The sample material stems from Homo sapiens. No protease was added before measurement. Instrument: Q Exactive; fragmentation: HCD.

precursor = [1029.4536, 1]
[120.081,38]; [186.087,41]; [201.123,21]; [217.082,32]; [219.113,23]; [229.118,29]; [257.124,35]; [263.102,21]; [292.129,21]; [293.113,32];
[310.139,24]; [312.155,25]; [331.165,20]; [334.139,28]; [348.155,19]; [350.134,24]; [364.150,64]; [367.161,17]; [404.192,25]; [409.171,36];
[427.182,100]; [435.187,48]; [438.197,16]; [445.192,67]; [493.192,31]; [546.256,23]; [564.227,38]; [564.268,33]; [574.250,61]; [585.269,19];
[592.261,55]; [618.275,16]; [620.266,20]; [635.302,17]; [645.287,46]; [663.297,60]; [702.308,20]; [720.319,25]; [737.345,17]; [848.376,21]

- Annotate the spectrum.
  y(2) +QY: 310.139
y(3) +G: 367.161
y(4) +A: 438.197
y(5) +F: 585.269
b(2) +EV: 229.118
b(4) +TD: 445.192
b(5) +F: 592.261
b(6) +A: 663.297
b(7) +G: 720.319
b(8) +Q: 848.376
y(2)-H2O: 292.129
b(4)-H2O: 427.182
b(5)-H2O: 574.250
b(6)-H2O: 645.287
b(7)-H2O: 702.308
a(2): 201.123
a(5): 564.268
a(6): 635.302
internal GQ: 186.087
internal TD: 217.082
internal FA: 219.113
internal AGQ: 257.124
internal DF: 263.102
internal DFA: 334.139
internal TDF: 364.150
internal FAGQ: 404.192
internal TDFA: 435.187
immonium F: 120.081

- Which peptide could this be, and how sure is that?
  EVTDFAGQY (0.99)

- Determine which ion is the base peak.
  The peak at m/z 427.182 comes from b(4)-H2O, that is, the first 4 residues (EVTD), charge 1+ after loss of water.

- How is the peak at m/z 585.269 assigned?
  That's y(5) at m/z 585.269, in other words the last 5 residues (FAGQY), charge 1+.